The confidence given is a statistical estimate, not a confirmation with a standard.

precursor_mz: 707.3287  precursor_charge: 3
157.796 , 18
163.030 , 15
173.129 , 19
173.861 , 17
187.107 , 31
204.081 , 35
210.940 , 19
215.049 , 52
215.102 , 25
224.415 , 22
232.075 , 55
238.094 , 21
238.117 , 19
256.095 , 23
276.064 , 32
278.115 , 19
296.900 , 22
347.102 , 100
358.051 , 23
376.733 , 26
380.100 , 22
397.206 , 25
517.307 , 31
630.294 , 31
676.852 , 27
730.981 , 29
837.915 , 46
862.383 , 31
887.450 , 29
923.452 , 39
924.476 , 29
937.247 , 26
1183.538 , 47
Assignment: AC[+57.0215]DVSLYKEMYNEKNQK (good)
Cleavages seen: 6 of 16
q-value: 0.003
Order taken from the database: A1-C2, S5-K8, E9-M10, Y11-E13, K14-K17
Fragment ions: b3 347.102 | b2 232.075 | y9 1183.538 | y13^2 837.915 | y7 923.452 | a2 204.081 | y4 517.307 | y14^2 887.450

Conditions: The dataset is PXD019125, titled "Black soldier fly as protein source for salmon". The biological material was derived from Salmo salar. Recorded for this sample: material: skin mucus; time: 7 weeks of feeding. Proteolytic enzyme: trypsin. Note that the data were acquired on Q Exactive with HCD fragmentation.